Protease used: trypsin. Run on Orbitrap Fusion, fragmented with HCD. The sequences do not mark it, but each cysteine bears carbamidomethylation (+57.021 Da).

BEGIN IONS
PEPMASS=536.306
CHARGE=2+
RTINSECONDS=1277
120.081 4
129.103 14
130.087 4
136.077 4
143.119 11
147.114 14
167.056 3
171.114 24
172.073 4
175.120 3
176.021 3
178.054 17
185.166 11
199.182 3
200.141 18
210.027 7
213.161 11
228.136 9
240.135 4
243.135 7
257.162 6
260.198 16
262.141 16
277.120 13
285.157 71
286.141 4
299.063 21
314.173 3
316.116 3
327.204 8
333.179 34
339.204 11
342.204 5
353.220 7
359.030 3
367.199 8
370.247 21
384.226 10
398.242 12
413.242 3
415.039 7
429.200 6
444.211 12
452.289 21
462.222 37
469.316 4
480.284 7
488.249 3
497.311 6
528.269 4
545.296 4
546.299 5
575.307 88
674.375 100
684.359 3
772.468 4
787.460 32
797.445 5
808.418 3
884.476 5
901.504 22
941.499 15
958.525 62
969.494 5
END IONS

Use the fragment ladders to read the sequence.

The neutral mass is 1070.597 Da for the 2+ precursor at m/z 536.306.

y series, read from the C-terminus, starting from water plus a proton (19.018):
y1 147.114: +128.096 = K
y2 262.141: +115.027 = D
y3 333.179: +71.038 = A
y4 462.222: +129.043 = E
y5 575.307: +113.085 = L/I
y6 674.375: +99.068 = V
y7 787.460: +113.085 = L/I
y8 901.504: +114.044 = N
y9 958.525: +57.021 = G
MH+ minus the last y ion: 113.08 = L/I

The b series goes from the N-terminus, and its starting value is a proton (1.007):
b2 171.114: +170.107 = perhaps A + V, or G + L/I (order unknown)
b3 285.157: +114.043 = N
b4 398.242: +113.085 = L/I
b5 497.311: +99.069 = V

For the matched peptide, LGNLVIEADK, the calculated mass is 1070.597 Da. The mass differences alone cannot distinguish L from I.

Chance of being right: 0.99
Marked peaks: 129.103 -> y1-H2O; 130.087 -> y1-NH3; 143.119 -> a2; 147.114 -> y1; 171.114 -> b2; 172.073 -> internal GN; 185.166 -> internal LV-CO; 200.141 -> internal NL-CO; 213.161 -> internal LV; 228.136 -> internal NL; 243.135 -> internal IE; 257.162 -> a3; 262.141 -> y2; 285.157 -> b3; 314.173 -> internal IEA; 316.116 -> internal EAD; 327.204 -> internal NLV; 333.179 -> y3; 342.204 -> internal VIE; 370.247 -> a4; 384.226 -> internal GNLV; 398.242 -> b4; 413.242 -> internal VIEA; 429.200 -> internal IEAD; 444.211 -> y4-H2O; 462.222 -> y4; 469.316 -> a5; 480.284 -> b5-NH3; 497.311 -> b5; 575.307 -> y5; 674.375 -> y6; 787.460 -> y7; 884.476 -> y8-NH3; 901.504 -> y8; 941.499 -> y9-NH3; 958.525 -> y9